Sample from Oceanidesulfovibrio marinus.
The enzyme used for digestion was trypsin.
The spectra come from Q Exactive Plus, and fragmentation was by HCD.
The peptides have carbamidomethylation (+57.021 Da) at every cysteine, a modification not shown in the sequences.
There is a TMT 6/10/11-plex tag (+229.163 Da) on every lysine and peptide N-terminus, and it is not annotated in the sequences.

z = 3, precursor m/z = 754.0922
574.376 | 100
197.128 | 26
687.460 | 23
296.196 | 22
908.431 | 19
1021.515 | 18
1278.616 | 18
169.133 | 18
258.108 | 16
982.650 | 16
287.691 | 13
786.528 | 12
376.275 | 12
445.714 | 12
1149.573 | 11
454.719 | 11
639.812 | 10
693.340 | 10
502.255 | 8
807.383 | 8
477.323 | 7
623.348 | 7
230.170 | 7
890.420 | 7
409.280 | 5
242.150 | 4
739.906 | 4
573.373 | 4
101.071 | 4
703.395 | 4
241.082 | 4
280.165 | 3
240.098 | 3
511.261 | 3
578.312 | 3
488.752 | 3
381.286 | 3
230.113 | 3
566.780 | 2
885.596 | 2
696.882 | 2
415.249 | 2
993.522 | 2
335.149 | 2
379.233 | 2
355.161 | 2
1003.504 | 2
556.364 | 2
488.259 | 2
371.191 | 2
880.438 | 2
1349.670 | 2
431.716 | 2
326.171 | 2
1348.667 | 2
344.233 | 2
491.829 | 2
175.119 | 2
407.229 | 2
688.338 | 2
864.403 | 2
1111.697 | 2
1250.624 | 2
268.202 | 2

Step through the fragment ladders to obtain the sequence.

The uncharged mass of the precursor at m/z 754.0922 (3+) is 2259.255 Da.

y fragments, read from the C-terminus, starting with one water and one proton (19.018):
y1 376.275: +357.257 = K(+229.16)
y2 477.323: +101.048 = T
y3 574.376: +97.053 = P
y4 687.460: +113.084 = L/I
y5 786.528: +99.068 = V
y6 885.596: +99.068 = V
y7 982.650: +97.054 = P
y8 1111.697: +129.047 = E
Beyond the last y ion, up to the whole peptide (MH+): 1148.57 = a stretch of undetermined residues

The b series is read from the N-terminus and starts from a proton (1.007):
b2 415.249: +414.242 = possibly A + N, or G + Q, after taking off the terminal +229.16 (order not shown)
b3 578.312: +163.063 = Y
b4 693.340: +115.028 = D
b5 807.383: +114.043 = N
b6 908.431: +101.048 = T
b7 1021.515: +113.084 = L/I
b8 1149.573: +128.058 = Q
b9 1278.616: +129.043 = E

Reading, N- to C-terminus: {414.242}YDNTLQEPVVLPTK (unresolved stretches are given as masses). L stands for leucine or isoleucine, which have the same mass.

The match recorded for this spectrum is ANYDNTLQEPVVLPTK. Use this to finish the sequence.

414.242 = [TMT6plex]-AN (calculated 414.243)
Its calculated mass is 2259.252 Da, and the precursor gives 2259.255.

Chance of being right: 0.99
Fragment matches: y1+ 376.275, y2+ 477.323, y3+ 574.376, y3++ 287.691, y4+ 687.460, y4++ 344.233, y5+ 786.528, y6+ 885.596, y7+ 982.650, y7++ 491.829, y8+ 1111.697, b2+ 415.249, b3+ 578.312, b4+ 693.340, b5+ 807.383, b6+ 908.431, b7+ 1021.515, b8+ 1149.573, b9+ 1278.616, y3-H2O+ 556.364, b6-H2O+ 890.420, b7-H2O+ 1003.504, a6+ 880.438, a7+ 993.522, a9+ 1250.624, internal PV-CO 169.133, internal PV 197.128, internal QE-CO 230.113, internal QE-H2O 240.098, internal LQ 242.150, internal QE 258.108, internal PVV 296.196, internal EPV 326.171, internal QEP 355.161, internal LQE 371.191, internal PVVL 409.280, Imm-Q 101.071, tag ion 230.170